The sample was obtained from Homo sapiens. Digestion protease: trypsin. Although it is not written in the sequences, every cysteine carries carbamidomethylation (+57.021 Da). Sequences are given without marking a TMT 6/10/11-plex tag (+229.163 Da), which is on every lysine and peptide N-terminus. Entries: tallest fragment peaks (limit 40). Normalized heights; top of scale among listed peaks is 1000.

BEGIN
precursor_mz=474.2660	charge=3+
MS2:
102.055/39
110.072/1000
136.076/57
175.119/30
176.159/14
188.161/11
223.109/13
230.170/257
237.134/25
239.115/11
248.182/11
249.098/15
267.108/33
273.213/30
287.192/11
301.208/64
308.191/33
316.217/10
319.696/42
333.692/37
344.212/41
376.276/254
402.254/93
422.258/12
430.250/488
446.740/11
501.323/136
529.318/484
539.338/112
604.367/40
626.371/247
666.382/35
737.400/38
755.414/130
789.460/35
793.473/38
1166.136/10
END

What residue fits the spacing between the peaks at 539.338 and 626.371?
The residue matching the gap of 87.033 is serine (S), residue mass 87.032.

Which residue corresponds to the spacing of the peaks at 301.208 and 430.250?
The residue matching the gap of 129.042 is glutamate (E), residue mass 129.043.

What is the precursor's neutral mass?
1419.776 Da = 3 × (m/z − 1.00728).

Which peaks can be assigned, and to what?
immonium H	110.072
b2	430.250
b3	529.318
tag ion	230.170
y1	376.276
y3	626.371
a3	501.323
y4	755.414
y2	539.338
a2	402.254
b1	301.208
immonium Y	136.076
immonium E	102.055
y4-H2O	737.400
b4++	333.692
b4	666.382
int HE	267.108
a1	273.213
int VH	237.134
int HE-H2O	249.098
int HE-CO	239.115
y5++	446.740

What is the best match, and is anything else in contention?
AEVHESYK, 99%

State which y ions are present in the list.
y1, y2, y3, y4 and y5.